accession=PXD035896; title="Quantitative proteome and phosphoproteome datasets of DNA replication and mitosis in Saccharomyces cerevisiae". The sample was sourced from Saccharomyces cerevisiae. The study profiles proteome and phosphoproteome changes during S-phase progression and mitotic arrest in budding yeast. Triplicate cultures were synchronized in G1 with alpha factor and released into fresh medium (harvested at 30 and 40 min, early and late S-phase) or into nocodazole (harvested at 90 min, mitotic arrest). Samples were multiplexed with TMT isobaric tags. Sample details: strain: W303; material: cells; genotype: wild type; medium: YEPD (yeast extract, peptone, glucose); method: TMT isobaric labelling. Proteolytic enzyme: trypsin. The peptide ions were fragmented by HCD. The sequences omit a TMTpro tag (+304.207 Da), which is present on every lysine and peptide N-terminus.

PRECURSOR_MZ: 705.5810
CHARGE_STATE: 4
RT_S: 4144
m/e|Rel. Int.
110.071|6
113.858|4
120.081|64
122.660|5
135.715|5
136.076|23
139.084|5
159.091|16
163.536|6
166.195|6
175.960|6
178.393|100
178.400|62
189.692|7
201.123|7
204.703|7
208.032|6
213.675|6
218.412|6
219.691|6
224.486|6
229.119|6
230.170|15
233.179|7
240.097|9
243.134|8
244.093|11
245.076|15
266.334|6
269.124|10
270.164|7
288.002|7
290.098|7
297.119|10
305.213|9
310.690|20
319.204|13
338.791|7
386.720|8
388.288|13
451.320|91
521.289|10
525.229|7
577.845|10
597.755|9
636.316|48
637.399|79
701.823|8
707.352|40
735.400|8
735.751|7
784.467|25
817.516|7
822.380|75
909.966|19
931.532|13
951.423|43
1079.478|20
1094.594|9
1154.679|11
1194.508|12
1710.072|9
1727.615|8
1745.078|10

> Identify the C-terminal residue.
The residue is lysine (K).

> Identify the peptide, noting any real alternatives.
SEDADEQDSSDLEYFFWK
Match confidence: 0.90

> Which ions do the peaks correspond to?
y1 at 451.320 | y2 at 637.399 | b5 at 822.380 | Imm-F at 120.081 | b3 at 636.316 | b6 at 951.423 | b4 at 707.352 | y3 at 784.467 | Imm-Y at 136.076 | b7 at 1079.478 | y2-NH3²⁺ at 310.690 | Imm-W at 159.091 | int ED at 245.076 | y4 at 931.532 | y2²⁺ at 319.204 | b8 at 1194.508 | int QD at 244.093 | b2 at 521.289 | y5 at 1094.594 | whole tag at 305.213 | int LE at 243.134 | int DSS at 290.098 | int DL-CO at 201.123 | int DL at 229.119

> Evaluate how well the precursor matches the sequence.
Computed m/z 705.5849, giving -5.6 ppm error.

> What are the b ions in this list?
b2, b3, b4, b5, b6, b7 and b8.

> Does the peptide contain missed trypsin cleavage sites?
It has none.